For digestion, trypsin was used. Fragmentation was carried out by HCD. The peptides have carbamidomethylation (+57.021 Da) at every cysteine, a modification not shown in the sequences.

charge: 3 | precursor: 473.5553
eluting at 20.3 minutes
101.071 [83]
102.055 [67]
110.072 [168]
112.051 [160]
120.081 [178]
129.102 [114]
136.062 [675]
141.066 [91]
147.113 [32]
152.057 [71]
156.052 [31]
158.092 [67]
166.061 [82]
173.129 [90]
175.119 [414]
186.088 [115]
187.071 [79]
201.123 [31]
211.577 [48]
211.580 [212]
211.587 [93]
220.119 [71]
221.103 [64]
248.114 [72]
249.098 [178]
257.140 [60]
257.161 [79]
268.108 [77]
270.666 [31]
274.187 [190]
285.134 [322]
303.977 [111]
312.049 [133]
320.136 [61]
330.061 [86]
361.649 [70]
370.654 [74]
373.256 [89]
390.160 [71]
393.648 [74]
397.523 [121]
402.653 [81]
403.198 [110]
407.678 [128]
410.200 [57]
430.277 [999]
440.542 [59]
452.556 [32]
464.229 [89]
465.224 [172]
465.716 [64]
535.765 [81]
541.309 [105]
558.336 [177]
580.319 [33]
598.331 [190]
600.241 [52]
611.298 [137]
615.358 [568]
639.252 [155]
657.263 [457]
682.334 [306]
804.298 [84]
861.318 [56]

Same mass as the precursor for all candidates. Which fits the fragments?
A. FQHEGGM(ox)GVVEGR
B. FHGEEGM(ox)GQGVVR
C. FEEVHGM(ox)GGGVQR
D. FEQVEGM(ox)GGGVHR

Final answer: B, FHGEEGM(ox)GQGVVR. For the b and y ions, the match counts are 1 for A, 12 for B, 1 for C and 1 for D.

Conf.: 0.99
Assignments: imm(Q) (101.07), imm(E) (102.06), imm(H) (110.07), imm(F) (120.08), y1-17 (158.09), y1 (175.12), internal-GQ (186.09), internal-GE (187.07), a2 (257.14), y2-17 (257.16), y2 (274.19), b2 (285.13), y3 (373.26), b7-18(2+) (393.65), b7(2+) (402.65), y4 (430.28), y5-17 (541.31), y5 (558.34), y6-17 (598.33), b5 (600.24), y6 (615.36), b6-18 (639.25), b6 (657.26), b7 (804.30), b8 (861.32)